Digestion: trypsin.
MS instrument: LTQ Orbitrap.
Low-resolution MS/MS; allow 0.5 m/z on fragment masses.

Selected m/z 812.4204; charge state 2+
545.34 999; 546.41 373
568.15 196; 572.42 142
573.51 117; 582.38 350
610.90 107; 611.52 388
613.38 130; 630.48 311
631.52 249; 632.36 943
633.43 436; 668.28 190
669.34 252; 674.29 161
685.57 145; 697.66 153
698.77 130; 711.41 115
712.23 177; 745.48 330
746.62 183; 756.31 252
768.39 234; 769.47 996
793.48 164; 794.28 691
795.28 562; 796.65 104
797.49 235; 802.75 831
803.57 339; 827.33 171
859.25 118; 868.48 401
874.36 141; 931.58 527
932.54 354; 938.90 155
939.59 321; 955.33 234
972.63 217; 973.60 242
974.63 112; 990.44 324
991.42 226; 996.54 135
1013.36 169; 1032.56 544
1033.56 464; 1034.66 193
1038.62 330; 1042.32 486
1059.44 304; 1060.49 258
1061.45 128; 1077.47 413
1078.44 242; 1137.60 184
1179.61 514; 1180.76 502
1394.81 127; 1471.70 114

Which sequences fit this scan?
TNLSAVVAAQSNWEK(+6.02)
Est. probability: 0.99

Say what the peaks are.
ion	m/z
y4	582.38
y5	669.34
b7	685.57
y6	797.49
y7	868.48
y8	939.59
y9	1038.62
y10	1137.60
b14	1471.70

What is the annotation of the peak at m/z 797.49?
You are looking at y6 at m/z 797.49, which corresponds to the last 6 residues (QSNWEK), charge 1+.

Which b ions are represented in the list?
b7 and b14.